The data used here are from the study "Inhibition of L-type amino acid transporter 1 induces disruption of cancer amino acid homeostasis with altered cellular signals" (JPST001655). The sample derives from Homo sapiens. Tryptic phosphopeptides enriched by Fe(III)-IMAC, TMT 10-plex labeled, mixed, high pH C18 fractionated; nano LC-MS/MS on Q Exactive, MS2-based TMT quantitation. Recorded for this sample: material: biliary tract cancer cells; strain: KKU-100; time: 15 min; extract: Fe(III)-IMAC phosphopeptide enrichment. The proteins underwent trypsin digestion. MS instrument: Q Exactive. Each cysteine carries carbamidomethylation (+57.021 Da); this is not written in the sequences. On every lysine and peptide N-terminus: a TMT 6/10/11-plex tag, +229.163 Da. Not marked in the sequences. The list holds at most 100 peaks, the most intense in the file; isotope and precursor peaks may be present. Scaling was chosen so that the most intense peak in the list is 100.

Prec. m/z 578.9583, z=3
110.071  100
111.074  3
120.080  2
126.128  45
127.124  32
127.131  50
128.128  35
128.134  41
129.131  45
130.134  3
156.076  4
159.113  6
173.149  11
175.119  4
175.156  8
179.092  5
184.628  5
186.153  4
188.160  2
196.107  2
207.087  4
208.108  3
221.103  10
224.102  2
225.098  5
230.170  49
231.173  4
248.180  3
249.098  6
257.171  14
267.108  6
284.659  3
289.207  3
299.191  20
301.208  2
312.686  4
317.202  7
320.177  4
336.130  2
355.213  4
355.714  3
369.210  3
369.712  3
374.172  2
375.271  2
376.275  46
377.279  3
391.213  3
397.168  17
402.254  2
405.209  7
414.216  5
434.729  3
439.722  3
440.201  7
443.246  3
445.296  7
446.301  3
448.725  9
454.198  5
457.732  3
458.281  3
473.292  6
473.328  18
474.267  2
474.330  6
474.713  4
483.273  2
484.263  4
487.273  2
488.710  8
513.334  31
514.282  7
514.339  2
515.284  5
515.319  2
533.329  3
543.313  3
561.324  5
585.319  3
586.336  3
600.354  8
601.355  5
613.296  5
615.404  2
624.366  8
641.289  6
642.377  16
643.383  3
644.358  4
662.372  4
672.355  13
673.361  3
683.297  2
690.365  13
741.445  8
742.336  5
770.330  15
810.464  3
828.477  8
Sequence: S(+79.97)PFEHSVEHK
Match probability: 99%
Bond coverage: 8 of 9
Protein match: Chromodomain-helicase-DNA-binding protein 1 (CHD1, O14646)
Organism: Homo sapiens
Order not shown by the fragments: P2-F3
Ion assignments:
- H immonium, 110.071
- H immonium M+1, 111.074
- F immonium, 120.080
- reporter, 126.128
- reporter, 127.124
- reporter, 127.131
- reporter, 128.128
- reporter, 128.134
- reporter, 129.131
- reporter, 130.134
- internal HS-H2O, 207.087
- internal HS, 225.098
- whole tag, 230.170
- whole tag M+1, 231.173
- internal EH-H2O, 249.098
- y2^2+, 257.171
- internal EH, 267.108
- y3-H2O^2+, 312.686
- internal PFE, 374.172
- y1, 376.275
- y1 M+1, 377.279
- b1, 397.168
- b5-H3PO4^2+, 405.209
- b6-H3PO4^2+, 448.725
- b5^2+, 454.198
- y6-H2O^2+, 474.267
- y6^2+, 483.273
- b6-H2O^2+, 488.710
- y2, 513.334
- y2 M+1, 514.339
- b3-H3PO4, 543.313
- a3, 613.296
- y3-H2O, 624.366
- b3, 641.289
- y3, 642.377
- y3 M+1, 643.383
- b4-H3PO4, 672.355
- b4-H3PO4 M+1, 673.361
- y4, 741.445
- a4, 742.336
- b4, 770.330
- y5-H2O, 810.464
- y5, 828.477